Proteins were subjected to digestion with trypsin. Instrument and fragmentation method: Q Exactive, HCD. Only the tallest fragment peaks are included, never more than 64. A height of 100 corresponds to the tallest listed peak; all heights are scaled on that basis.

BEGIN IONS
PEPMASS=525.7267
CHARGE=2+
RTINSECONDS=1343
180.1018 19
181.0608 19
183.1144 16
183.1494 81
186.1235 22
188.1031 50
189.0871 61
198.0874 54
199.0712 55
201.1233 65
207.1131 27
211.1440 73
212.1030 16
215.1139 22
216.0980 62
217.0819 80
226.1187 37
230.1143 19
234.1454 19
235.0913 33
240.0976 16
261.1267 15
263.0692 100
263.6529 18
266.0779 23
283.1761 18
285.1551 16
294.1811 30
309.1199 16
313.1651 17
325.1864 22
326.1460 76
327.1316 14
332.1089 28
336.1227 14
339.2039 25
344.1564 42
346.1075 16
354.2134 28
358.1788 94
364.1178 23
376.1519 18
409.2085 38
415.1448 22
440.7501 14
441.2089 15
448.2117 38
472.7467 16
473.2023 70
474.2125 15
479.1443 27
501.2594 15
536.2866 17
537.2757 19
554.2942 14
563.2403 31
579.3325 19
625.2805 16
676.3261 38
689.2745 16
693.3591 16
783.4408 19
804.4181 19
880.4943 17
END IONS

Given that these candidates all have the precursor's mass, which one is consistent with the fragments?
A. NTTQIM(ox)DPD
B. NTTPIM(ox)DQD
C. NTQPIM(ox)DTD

Final answer: C, NTQPIM(ox)DTD.

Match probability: 0.99
Interpreted peaks: 358.18 = int PIM(ox); 217.08 = y2-H2O+; 326.15 = b3-H2O+; 216.10 = b2+; 199.07 = b2-NH3+; 198.09 = b2-H2O+; 188.10 = a2+; 344.16 = b3+; 235.09 = y2+; 332.11 = y3-H2O+; 479.14 = y4-H2O+; 339.20 = int QPI; 364.12 = int M(ox)DT; 376.15 = int IM(ox)D; 536.29 = b5-H2O+; 346.11 = int M(ox)DT-H2O; 689.27 = y6-H2O+; 441.21 = b4+; 327.13 = b3-NH3+; 554.29 = b5+